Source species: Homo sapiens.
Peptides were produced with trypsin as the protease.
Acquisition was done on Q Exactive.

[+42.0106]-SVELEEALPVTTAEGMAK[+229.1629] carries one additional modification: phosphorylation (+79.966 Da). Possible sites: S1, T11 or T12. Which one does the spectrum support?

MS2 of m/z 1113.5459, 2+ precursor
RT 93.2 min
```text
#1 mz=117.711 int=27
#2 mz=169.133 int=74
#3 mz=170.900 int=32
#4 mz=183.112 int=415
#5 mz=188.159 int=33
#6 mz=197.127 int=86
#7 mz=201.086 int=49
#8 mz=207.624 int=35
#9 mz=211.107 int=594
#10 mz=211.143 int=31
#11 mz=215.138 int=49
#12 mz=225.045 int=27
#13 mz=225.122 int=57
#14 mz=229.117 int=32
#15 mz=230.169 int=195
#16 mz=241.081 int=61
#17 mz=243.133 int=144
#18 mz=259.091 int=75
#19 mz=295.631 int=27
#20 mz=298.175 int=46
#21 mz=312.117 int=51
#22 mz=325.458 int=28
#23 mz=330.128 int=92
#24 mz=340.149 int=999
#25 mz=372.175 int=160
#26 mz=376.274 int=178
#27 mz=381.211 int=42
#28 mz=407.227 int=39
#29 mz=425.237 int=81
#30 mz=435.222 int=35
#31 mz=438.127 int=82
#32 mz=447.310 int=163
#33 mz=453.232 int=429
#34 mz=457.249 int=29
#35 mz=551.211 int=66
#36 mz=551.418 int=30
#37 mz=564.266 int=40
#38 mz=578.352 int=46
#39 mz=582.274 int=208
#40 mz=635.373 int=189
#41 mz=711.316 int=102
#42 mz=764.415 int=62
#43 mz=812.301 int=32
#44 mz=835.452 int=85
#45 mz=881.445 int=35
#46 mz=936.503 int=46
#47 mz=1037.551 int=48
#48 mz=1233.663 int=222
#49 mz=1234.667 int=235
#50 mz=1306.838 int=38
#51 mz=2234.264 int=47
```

b3 at 438.127, b4 at 551.211 and y10 at 1233.663: consistent with S1, not with T11. It is S1, and not T12, that fits b3 at 438.127, b4 at 551.211 and y10 at 1233.663. [+42.0106]-S[+79.9663]VELEEALPVTTAEGMAK[+229.1629], with S1 as the site.

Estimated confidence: very strong, 99%
Assignments: 340.149 (b3-H3PO4), 211.107 (b2-H3PO4), 453.232 (b4-H3PO4), 1234.667 (y10 iso1), 1233.663 (y10), 582.274 (b5-H3PO4), 230.169 (whole tag), 635.373 (y4), 376.274 (y1), 447.310 (y2), 372.175 (ELE internal), 243.133 (EL internal), 711.316 (b6-H3PO4), 330.128 (EEA internal), 197.127 (PV internal), 835.452 (y6), 438.127 (b3), 259.091 (EE internal), 169.133 (PV-CO internal), 551.211 (b4), 764.415 (y5), 241.081 (EE-H2O internal), 225.122 (EL-H2O internal), 312.117 (EEA-H2O internal), 215.138 (EL-CO internal), 201.086 (EA internal), 1037.551 (y8), 936.503 (y7), 578.352 (y3), 298.175 (PVT internal), 229.117 (VE internal), 211.143 (LP internal)